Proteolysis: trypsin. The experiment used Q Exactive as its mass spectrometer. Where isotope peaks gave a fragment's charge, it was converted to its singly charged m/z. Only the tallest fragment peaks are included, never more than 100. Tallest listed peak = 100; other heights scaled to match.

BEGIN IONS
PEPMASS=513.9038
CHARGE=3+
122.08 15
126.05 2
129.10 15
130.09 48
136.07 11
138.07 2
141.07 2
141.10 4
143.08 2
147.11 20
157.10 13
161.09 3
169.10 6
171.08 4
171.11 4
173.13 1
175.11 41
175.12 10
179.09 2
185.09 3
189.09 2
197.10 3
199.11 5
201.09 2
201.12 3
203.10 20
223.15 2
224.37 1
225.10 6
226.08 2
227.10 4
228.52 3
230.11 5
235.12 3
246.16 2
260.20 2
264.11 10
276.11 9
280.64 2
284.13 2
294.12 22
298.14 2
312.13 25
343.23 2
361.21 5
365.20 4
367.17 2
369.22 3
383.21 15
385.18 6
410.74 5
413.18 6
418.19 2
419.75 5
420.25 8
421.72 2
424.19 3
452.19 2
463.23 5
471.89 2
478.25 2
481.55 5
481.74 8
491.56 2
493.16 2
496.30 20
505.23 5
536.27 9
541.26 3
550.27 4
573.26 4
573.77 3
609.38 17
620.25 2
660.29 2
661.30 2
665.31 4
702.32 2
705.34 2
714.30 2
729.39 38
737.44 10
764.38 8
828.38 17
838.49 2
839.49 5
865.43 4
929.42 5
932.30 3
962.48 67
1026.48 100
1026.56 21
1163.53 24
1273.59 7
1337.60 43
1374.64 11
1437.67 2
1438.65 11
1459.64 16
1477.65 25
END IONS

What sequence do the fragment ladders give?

The precursor at m/z 513.9038 with charge 3+ has a neutral mass of 1538.690 Da.

y series read C-terminus first; origin at water plus a proton (19.018):
y1 147.11: +128.09 = K
y2 260.20: +113.09 = L/I
y4 536.27: +276.07 = maybe E + M(+15.99); order not shown
y5 665.31: +129.04 = E
y6 828.38: +163.07 = Y
y7 929.42: +101.04 = T
y8 1026.48: +97.06 = P
y9 1163.53: +137.05 = H
y11 1337.60: +174.07 = maybe S + S
y12 1438.65: +101.05 = T
Between the last y ion and the whole peptide (MH+): 101.05 = T

The steps fix TT{174.07}HPTYE{276.07}LK, where a mass stands for residues that they leave open. L = Leu or Ile.

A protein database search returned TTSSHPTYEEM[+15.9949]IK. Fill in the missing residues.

SS weighs 174.064, for the gap of 174.07.
EM[+15.9949] weighs 276.078, for the gap of 276.07.
The peptide's calculated mass is 1538.692 Da.

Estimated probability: 99%
Labelled peaks: 147.11 = y1+, 260.20 = y2+, 536.27 = y4+, 665.31 = y5+, 828.38 = y6+, 929.42 = y7+, 1026.48 = y8+, 1163.53 = y9+, 1337.60 = y11+, 1438.65 = y12+, 203.10 = b2+, 129.10 = y1-H2O+, 130.09 = y1-NH3+, 343.23 = y3-CH4SO+, 764.38 = y6-CH4SO+, 865.43 = y7-CH4SO+, 962.48 = y8-CH4SO+, 505.23 = y8-NH3++, 573.26 = y9-H2O++, 1273.59 = y11-CH4SO+, 1374.64 = y12-CH4SO+, 185.09 = b2-H2O+, 175.11 = a2+, 294.12 = internal SSH-H2O, 312.13 = internal SSH, 413.18 = internal TSSH, 620.25 = internal PTYEE, 136.07 = Y immonium